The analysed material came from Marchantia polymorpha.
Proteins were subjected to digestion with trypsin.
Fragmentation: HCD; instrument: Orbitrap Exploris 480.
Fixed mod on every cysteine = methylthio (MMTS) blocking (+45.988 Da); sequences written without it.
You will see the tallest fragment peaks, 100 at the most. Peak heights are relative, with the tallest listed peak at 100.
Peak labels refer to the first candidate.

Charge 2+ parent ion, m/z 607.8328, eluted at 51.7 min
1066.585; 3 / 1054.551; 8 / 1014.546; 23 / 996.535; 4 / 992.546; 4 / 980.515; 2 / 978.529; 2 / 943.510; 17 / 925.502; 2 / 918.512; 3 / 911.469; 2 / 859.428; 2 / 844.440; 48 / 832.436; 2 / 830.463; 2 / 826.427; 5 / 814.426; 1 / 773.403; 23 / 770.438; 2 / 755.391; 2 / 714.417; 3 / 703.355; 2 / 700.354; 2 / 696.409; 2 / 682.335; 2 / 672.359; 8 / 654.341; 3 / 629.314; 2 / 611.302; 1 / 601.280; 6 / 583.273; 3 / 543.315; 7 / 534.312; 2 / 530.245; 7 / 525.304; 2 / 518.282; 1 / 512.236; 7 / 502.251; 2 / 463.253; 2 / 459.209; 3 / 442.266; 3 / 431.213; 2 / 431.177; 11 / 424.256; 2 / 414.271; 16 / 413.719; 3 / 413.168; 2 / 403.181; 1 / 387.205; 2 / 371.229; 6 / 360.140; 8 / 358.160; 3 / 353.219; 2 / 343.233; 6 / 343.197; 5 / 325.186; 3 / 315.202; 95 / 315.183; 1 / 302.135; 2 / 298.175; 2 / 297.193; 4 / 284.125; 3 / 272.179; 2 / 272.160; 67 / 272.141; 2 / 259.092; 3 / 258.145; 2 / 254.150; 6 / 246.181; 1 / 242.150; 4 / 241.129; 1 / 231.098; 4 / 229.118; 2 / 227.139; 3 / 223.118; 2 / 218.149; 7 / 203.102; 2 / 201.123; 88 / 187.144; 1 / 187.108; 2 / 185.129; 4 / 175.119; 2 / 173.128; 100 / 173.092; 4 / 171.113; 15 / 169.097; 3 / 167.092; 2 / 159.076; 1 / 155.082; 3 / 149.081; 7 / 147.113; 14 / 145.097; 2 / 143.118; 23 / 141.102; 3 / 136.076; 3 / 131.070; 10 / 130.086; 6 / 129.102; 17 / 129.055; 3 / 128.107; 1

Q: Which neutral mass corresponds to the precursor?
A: M = (m/z − 1.00728) × 2 = 1213.651 Da.

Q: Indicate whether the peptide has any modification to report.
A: Yes, the following: deamidation on Q7.

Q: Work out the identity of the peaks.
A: 147.113 -> y1 +K | 218.149 -> y2 +A | 315.202 -> y3 +P | 414.271 -> y4 +V | 773.403 -> y7 +TQ[Deamidated]E | 387.205 -> y7(2+) | 844.440 -> y8 +A | 943.510 -> y9 +V | 1014.546 -> y10 +A | 201.123 -> b2 +SL | 272.160 -> b3 +A | 371.229 -> b4 +V | 442.266 -> b5 +A | 543.315 -> b6 +T | 672.359 -> b7 +Q[Deamidated] | 129.102 -> y1-H2O | 130.086 -> y1-NH3 | 297.193 -> y3-H2O | 298.175 -> y3-NH3 | 755.391 -> y7-H2O | 826.427 -> y8-H2O | 413.719 -> y8-H2O(2+) | 925.502 -> y9-H2O | 463.253 -> y9-H2O(2+) | 996.535 -> y10-H2O | 254.150 -> b3-H2O | 353.219 -> b4-H2O | 424.256 -> b5-H2O | 525.304 -> b6-H2O | 654.341 -> b7-H2O | 173.128 -> a2 | 343.233 -> a4 | 141.102 -> internal-PA-CO | 143.118 -> internal-AV-CO | 145.097 -> internal-AT-CO | 155.082 -> internal-AT-H2O | 169.097 -> internal-PA | 171.113 -> internal-AV | 173.092 -> internal-AT | 185.129 -> internal-LA | 203.102 -> internal-TQ[Deamidated]-CO | 229.118 -> internal-EV | 231.098 -> internal-TQ[Deamidated] | 242.150 -> internal-AVA | 259.092 -> internal-Q[Deamidated]E | 284.125 -> internal-ATQ[Deamidated]-H2O | 302.135 -> internal-ATQ[Deamidated] | 343.197 -> internal-AVAT | 358.160 -> internal-Q[Deamidated]EV | 360.140 -> internal-TQ[Deamidated]E | 431.177 -> internal-ATQ[Deamidated]E | 459.209 -> internal-TQ[Deamidated]EV

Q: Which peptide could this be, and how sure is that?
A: SLAVATQ[Deamidated]EVPAK (0.99)

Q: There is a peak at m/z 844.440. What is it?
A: The ion y8 gives the peak at m/z 844.440; it corresponds to the last 8 residues (ATQEVPAK), charge 1+.